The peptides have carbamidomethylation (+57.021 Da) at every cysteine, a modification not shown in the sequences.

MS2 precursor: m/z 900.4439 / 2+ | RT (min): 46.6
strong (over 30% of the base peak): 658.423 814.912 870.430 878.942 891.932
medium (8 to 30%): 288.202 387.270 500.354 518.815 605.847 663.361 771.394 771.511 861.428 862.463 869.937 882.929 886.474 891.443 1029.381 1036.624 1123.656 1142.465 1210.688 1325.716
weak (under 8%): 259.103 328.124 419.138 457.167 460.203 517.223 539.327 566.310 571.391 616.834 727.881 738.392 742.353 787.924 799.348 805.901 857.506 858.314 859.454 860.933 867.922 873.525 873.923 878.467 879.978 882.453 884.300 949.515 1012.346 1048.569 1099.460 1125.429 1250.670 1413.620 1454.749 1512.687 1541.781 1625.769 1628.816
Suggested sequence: [Carbamyl]-QSSEDSSHQISALVLR
Probability: 99%
Mods: carbamylation on the N-terminus; Cleavages seen: 14 of 15; Source protein: Rab GTPase-binding effector protein 1 (RABEP1, Q15276); Position in protein: 587-602; Species: Homo sapiens
Peak labels:
m/z 259.103: b2
m/z 288.202: y2
m/z 328.124: b3-H2O
m/z 387.270: y3
m/z 419.138: internal-SSED
m/z 457.167: b4-H2O
m/z 500.354: y4
m/z 518.815: y9++
m/z 571.391: y5
m/z 605.847: y11++
m/z 658.423: y6
m/z 663.361: y12++
m/z 727.881: y13++
m/z 771.394: y14++
m/z 771.511: y7
m/z 805.901: y15-H2O++
m/z 814.912: y15++
m/z 884.300: b8-NH3
m/z 891.443: precursor-H2O++
m/z 891.932: precursor-NH3++
m/z 1029.381: b9
m/z 1036.624: y9
m/z 1123.656: y10
m/z 1142.465: b10
m/z 1210.688: y11
m/z 1325.716: y12
m/z 1413.620: b13
m/z 1454.749: y13
m/z 1512.687: b14
m/z 1541.781: y14
m/z 1625.769: b15
m/z 1628.816: y15

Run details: The sample was sourced from Homo sapiens. Cleavage enzyme: trypsin. The peptide ions were fragmented by HCD.